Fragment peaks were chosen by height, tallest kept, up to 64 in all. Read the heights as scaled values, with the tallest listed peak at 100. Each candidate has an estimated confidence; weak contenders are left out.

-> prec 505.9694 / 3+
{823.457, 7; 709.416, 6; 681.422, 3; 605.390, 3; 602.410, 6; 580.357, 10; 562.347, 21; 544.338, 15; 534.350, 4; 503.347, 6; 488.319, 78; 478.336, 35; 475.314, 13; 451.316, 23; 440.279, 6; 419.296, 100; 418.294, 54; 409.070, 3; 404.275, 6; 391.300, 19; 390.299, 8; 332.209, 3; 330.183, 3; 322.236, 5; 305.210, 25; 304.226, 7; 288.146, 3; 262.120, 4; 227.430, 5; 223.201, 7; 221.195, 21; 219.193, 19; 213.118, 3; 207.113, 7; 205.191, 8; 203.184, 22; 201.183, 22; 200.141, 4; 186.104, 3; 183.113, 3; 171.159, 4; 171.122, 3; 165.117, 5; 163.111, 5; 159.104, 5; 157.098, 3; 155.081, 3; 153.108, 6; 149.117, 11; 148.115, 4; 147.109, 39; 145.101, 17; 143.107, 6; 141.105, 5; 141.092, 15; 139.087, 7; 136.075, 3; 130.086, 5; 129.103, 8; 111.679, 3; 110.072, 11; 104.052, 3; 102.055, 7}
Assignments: 451.316 -> y1, 580.357 -> y2, 418.294 -> b1, 475.314 -> b2, 562.347 -> b3, 709.416 -> b4, 823.457 -> b5, 544.338 -> b3-H2O, 390.299 -> a1, 534.350 -> a3, 681.422 -> a4, 102.055 -> imm E, 305.210 -> tag ion
Rank 1: [iTRAQ8plex]-LGSFNLEK[iTRAQ8plex] (99%)
PTMs: an iTRAQ 8-plex tag on the N-terminus and an iTRAQ 8-plex tag on K8
Monoisotopic mass: 1514.8918 Da
Precursor error: -3.6 ppm
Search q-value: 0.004
Protein: DNA repair protein XRCC4 (XRCC4, A0A8C2RUC8)
Position in protein: 108-115
Measured neutral mass: 1514.886 Da

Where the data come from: Species: Capra hircus. Experimental condition: strain: Anhui white goat; material: ovary; itraq mix: prepubertal and pubertal ovaries. The protease used was trypsin. MS/MS acquired on Q Exactive HF.